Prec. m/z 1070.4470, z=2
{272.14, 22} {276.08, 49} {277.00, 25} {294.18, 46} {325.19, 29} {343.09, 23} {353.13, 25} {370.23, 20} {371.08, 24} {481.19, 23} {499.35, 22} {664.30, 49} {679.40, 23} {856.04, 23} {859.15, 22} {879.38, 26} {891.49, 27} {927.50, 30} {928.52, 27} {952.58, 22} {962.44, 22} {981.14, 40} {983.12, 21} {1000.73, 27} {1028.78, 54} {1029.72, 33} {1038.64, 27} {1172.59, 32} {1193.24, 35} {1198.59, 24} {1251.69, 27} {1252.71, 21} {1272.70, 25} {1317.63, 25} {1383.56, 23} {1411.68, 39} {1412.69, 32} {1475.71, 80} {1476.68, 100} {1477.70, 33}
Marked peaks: y7 = 679.40; y9 = 891.49; y10 = 962.44; y15 = 1383.56
Peptide call: M(+15.99)GMGNSYSGGYGAPDGLGGYGR
Estimated probability: 0.35
Not ruled out: MGM(+15.99)GNSYSGGYGAPDGLGGYGR [0.25]; something unlisted [0.40]
Measured neutral mass: 2138.879 Da

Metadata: Digestion protease: trypsin. MS2 spectra: HCD, acquired on Orbitrap Fusion. Low-resolution MS/MS; allow 0.5 m/z on fragment masses.